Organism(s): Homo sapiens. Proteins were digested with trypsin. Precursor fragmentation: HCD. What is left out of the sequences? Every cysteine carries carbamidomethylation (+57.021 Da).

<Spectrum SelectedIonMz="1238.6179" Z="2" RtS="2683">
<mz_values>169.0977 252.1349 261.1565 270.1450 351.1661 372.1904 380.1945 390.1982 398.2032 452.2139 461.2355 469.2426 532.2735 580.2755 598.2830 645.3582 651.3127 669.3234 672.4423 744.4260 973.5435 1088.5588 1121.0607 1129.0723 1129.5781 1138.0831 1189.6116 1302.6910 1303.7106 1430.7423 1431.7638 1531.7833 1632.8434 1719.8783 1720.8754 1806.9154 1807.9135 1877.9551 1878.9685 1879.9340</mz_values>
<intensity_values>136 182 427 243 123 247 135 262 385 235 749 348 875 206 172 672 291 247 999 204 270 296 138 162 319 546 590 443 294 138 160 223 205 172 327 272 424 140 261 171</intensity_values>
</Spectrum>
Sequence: EAPATQASSTTQLTDTQVLAAENK selected as M+1, strong
Modified residues: none; Theoretical neutral mass: 2474.2136 Da; Backbone bonds with an ion: 17 of 23; Species: Homo sapiens; Observed mass: 2475.221 Da (M+1 peak); Residues the ladder does not order: E1-A2, P3-Q6, T16-Q17, N23-K24
Ion assignments: 532.2735: y5+ | 461.2355: y4+ | 645.3582: y6+ | 1189.6116: y11+ | 1138.0831: y22++ | 1302.6910: y12+ | 261.1565: y2+ | 1807.9135: y17+ isotope | 398.2032: internal-PATQ | 469.2426: internal-PATQA | 1720.8754: y16+ isotope | 1129.5781: y22-H2O++ isotope | 1088.5588: y10+ | 651.3127: b7-H2O+ | 1806.9154: y17+ | 973.5435: y9+ | 390.1982: y3+ | 1878.9685: y18+ isotope | 372.1904: y3-H2O+ | 669.3234: b7+ | 270.1450: a3+ | 452.2139: b5-H2O+ | 1531.7833: y14+ | 580.2755: b6-H2O+ | 1632.8434: y15+ | 744.4260: y7+ | 598.2830: b6+ | 1719.8783: y16+ | 1129.0723: y22-H2O++ | 1877.9551: y18+ | 1430.7423: y13+ | 169.0977: internal-AP | 351.1661: b4-H2O+